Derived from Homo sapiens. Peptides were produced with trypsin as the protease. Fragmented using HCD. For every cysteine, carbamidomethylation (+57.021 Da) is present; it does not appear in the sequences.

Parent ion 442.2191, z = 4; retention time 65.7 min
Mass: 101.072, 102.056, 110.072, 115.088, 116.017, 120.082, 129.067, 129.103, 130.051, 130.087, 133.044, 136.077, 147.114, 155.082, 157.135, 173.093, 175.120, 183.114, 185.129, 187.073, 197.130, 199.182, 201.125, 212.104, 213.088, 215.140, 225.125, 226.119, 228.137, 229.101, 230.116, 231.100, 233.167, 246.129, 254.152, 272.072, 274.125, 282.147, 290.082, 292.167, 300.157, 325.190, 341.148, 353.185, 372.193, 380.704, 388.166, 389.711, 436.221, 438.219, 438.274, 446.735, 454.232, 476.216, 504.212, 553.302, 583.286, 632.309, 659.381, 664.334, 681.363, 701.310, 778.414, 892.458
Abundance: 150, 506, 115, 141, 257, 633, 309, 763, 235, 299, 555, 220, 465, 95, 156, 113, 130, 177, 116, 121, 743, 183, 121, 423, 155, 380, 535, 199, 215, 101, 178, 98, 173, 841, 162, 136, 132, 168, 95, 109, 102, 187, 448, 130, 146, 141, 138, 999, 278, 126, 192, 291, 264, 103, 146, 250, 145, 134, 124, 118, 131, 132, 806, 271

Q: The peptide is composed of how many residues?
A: 15 amino acid residues.

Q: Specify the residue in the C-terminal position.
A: K, that is, lysine.

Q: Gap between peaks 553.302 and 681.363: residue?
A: With a residue mass of 128.059, glutamine (Q) matches the gap of 128.061.

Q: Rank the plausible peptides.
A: ELGATECINPQDYKK
Confidence: secure

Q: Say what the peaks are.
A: 101.072 immonium Q; 102.056 a1; 129.103 y1-H2O; 130.087 y1-NH3; 133.044 immonium C(cam); 136.077 immonium Y; 147.114 y1; 212.104 internal GAT-H2O; 215.140 a2; 225.125 b2-H2O; 230.116 internal GAT; 282.147 b3-H2O; 300.157 b3; 325.190 internal INP; 341.148 internal PQD; 353.185 b4-H2O; 380.704 y6-H2O(2+); 388.166 internal CIN; 389.711 y6(2+); 438.219 y7-NH3(2+); 438.274 y3; 446.735 y7(2+); 454.232 b5-H2O; 504.212 internal TECI; 553.302 y4; 583.286 y9(2+); 632.309 internal PQDYK; 664.334 y5-NH3; 681.363 y5; 778.414 y6; 892.458 y7